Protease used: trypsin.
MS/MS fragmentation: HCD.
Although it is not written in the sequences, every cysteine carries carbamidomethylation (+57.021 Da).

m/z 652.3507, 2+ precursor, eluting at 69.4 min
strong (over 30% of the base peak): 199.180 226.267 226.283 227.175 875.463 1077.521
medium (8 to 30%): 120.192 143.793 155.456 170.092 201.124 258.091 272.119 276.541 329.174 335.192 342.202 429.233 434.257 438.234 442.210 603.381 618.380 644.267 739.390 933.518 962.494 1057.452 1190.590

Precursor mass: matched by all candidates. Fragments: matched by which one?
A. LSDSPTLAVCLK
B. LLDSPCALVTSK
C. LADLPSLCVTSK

B
b and y ions matched: 2 for A, 10 for B and 3 for C.

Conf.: 0.99
Annotation:
199.180 a2
201.124 int. VT
227.175 b2
258.091 int. PC
335.192 y3
342.202 b3
429.233 b4
434.257 y4
438.234 y8++
442.210 int. PCAL
618.380 y6
875.463 y8
962.494 y9
1077.521 y10